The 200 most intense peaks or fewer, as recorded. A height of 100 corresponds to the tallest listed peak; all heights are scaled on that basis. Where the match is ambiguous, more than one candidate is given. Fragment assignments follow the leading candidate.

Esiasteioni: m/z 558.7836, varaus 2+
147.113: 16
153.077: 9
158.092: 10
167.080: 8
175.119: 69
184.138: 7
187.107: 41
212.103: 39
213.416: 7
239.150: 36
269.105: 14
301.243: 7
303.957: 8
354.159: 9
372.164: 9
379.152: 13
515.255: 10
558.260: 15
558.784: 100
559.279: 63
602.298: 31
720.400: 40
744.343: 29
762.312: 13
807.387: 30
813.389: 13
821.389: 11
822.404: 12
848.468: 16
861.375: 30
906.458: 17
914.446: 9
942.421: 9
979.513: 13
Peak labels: 158.09 (y1-NH3), 175.12 (y1), 239.15 (b2-NH3), 515.26 (y4), 602.30 (b5), 762.31 (y6), 813.39 (b7), 861.38 (y7), 914.45 (a8), 942.42 (b8)
Possible identities:
  VRVC(+57.02)SPNER, 0.99
PTMs: carbamidomethylation on C4 | Elemental formula: C44H77N17O15S | Theoretical neutral mass: 1115.5506 Da | Mass error: +1.9 ppm | Matched intensity: 30% | Bonds covered: 5 of 8 | From protein: Rab GTPase-activating protein 1 (RABGAP1, Q9Y3P9) | Position in protein: 430-438 | Organism: Homo sapiens | Precursor neutral mass: 1115.553 Da | Residues whose order the peaks leave open: V1-R2, C4-S5, P6-N7

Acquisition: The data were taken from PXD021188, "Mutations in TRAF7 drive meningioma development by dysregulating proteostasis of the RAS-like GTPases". Species of origin: Homo sapiens. Conditions of this sample: material: primary meningeal cells; extract: tryptic digest, total proteome. Proteolytic enzyme: trypsin. The peptides were measured on Q Exactive HF.